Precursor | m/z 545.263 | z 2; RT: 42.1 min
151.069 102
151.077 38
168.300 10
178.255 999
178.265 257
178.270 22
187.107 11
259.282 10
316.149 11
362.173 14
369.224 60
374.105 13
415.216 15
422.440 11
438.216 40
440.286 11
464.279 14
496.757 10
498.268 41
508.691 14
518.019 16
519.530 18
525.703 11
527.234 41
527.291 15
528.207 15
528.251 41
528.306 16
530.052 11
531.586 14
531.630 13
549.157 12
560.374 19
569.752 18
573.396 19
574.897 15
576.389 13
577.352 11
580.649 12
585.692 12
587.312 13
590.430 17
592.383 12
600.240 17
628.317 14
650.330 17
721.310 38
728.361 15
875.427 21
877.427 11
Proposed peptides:
  DVFTEEPPR, probability 90%
Calculated monoisotopic mass: 1088.5138 Da | Cleavages seen: 4 of 8 | Protein: D-3-phosphoglycerate dehydrogenase (PHGDH, O43175) | Position in protein: 260-268 | Observed mass: 1088.511 Da | Stretches of unproven order: D1-V2, T4-E5, P7-R9
Peaks accounted for: 369.224 y3 | 498.268 y4 | 728.361 y6 | 875.427 y7 | 438.216 y7(2+) | 362.173 b3 | 721.310 b6 | 187.107 a2

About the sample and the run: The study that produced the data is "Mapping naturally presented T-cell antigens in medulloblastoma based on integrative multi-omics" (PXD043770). The biological material was derived from Homo sapiens. The workflow contained no protease digestion step. The instrument in this experiment was Orbitrap Fusion Lumos; ions were fragmented by CID.